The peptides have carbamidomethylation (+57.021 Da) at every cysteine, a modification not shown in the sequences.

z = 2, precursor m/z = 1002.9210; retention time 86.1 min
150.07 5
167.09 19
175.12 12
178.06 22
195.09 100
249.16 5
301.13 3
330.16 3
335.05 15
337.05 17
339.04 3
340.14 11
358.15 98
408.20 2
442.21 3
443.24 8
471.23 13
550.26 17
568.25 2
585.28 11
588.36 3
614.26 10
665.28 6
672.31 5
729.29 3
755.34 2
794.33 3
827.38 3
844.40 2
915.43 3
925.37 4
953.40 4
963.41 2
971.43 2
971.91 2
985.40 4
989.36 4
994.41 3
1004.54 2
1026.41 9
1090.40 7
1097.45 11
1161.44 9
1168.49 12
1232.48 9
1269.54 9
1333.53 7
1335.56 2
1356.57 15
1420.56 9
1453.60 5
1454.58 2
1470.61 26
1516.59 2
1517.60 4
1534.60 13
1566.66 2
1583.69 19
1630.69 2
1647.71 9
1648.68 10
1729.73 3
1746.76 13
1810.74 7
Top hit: GHYLNSTAATMEDM(+15.99)YER
Estimated confidence: 99%
Mods: oxidation on M14
Monoisotopic mass: 2003.8353 Da
Intensity explained: 77%
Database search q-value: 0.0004
Observed mass: 2003.827 Da
Residues the ladder does not order: G1-H2, M11-E12, M14-E16
Identified fragments: 167.09 a2, 175.12 y1, 195.09 b2, 301.13 internal HY, 330.16 a3, 340.14 b3-H2O, 358.15 b3, 471.23 b4, 550.26 y4-CH4SO, 568.25 b5-NH3, 585.28 b5, 614.26 y4, 672.31 b6, 729.29 y5, 755.34 b7-H2O, 794.33 y6-CH4SO, 844.40 b8, 915.43 b9, 925.37 y7-CH4SO, 989.36 y7, 994.41 precursor-NH3++, 1026.41 y8-CH4SO, 1097.45 y9-CH4SO, 1161.44 y9, 1168.49 y10-CH4SO, 1232.48 y10, 1269.54 y11-CH4SO, 1333.53 y11, 1356.57 y12-CH4SO, 1420.56 y12, 1470.61 y13-CH4SO, 1516.59 y13-H2O, 1534.60 y13, 1583.69 y14-CH4SO, 1746.76 y15-CH4SO, 1810.74 y15

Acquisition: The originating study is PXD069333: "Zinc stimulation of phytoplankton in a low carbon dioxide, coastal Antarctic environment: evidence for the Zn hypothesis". Recorded for this sample: organism: marine phytoplankton community (marine metagenome); material: seawater particulate biomass on GFF filter; setting: coastal Antarctic surface ocean, shipboard incubation; treatment: zinc. Digestion: trypsin. The instrument used was Orbitrap Fusion.